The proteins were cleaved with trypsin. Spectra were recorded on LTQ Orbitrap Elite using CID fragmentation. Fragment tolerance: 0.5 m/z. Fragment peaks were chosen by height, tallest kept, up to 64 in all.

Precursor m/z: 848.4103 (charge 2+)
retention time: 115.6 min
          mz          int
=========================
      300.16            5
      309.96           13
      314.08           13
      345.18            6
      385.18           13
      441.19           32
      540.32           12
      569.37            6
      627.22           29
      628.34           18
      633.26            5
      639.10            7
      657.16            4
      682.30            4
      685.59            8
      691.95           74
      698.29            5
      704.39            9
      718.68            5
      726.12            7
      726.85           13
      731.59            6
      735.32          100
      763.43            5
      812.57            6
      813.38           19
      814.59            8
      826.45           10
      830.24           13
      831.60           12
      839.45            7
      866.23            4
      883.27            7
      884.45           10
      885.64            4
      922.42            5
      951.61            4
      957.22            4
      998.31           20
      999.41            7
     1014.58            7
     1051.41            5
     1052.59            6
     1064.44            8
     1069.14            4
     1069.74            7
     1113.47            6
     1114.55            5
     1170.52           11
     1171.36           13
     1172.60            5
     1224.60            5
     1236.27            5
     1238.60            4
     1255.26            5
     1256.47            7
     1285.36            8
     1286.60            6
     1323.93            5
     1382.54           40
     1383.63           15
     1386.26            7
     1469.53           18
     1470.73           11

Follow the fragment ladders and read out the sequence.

With a charge of 2+, the precursor at m/z 848.4103 amounts to 1694.806 Da as a neutral molecule.

The y series goes from the C-terminus, and its starting value is water plus a proton (19.018):
y2 309.96: +290.94 = tentatively C(+57.02) + M, or K/Q + Y, order unknown
y3 441.19: +131.23 = M
y4 540.32: +99.13 = V
y5 627.22: +86.90 = S
y6 813.38: +186.16 = W
y7 884.45: +71.07 = A
y8 998.31: +113.86 = N
y9 1113.47: +115.16 = D
y10 1170.52: +57.05 = G
y11 1285.36: +114.84 = D
y12 1382.54: +97.18 = P
y13 1469.53: +86.99 = S
From the final y ion to the full peptide (MH+): 226.28 = tentatively E + P, or L/I + L/I, order unknown

The b ladder begins at 1.007 (a proton) and is read from the N-terminus:
b? 314.08: +313.07 = an unread stretch
b? 698.29: +384.21 = an unread stretch
b? 883.27: +184.98 = tentatively A + N, or G + K/Q, order unknown

Combined: [226.28 Da]SPDGDNAWSVM[290.94 Da]. These steps give only the mass of each gap.

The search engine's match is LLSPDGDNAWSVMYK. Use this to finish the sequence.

The gap of 226.28 is LL, calculated 226.168.
The gap of 290.94 is YK, calculated 291.158.
Total: 1694.797 Da calculated, 1694.806 Da from the precursor.

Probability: 99%
Peak assignments: 309.96 -> y2 | 314.08 -> b3 | 441.19 -> y3 | 540.32 -> y4 | 627.22 -> y5 | 691.95 -> y12(2+) | 698.29 -> b7 | 735.32 -> y13(2+) | 813.38 -> y6 | 839.45 -> prec-H2O(2+) | 883.27 -> b9 | 884.45 -> y7 | 885.64 -> y7 iso1 | 998.31 -> y8 | 999.41 -> y8 iso1 | 1051.41 -> b10-H2O | 1113.47 -> y9 | 1114.55 -> y9 iso1 | 1170.52 -> y10 | 1238.60 -> b12-NH3 | 1285.36 -> y11 | 1382.54 -> y12 | 1383.63 -> y12 iso1 | 1469.53 -> y13